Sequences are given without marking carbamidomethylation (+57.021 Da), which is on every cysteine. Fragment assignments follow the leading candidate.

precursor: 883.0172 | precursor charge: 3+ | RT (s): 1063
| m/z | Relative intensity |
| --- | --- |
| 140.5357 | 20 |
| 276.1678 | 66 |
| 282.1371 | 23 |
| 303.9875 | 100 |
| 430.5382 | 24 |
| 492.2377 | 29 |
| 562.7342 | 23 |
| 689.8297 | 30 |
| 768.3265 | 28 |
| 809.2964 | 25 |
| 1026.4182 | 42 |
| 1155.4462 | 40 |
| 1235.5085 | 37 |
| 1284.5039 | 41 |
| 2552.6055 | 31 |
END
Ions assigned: 276.1678 y2, 492.2377 y4, 768.3265 y6, 1026.4182 y8, 1155.4462 y9, 1284.5039 y10, 1235.5085 b10
Best match: ESRQEEM(ox)NSQQEEEEM(ox)ETDTR
Probability correct: 0.90
Elemental formula: C99H159N31O50S2; Monoisotopic mass: 2646.0293 Da; Error: +0.2 ppm; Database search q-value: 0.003; Protein's organism: Bos taurus; Observed mass: 2646.030 Da

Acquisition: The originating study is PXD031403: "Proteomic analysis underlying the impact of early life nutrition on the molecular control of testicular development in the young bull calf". The sample originates from Bos taurus. Experimental condition: material: testes parenchyma. Protein digestion was performed with trypsin. The instrument was Q Exactive, and the fragmentation method was HCD.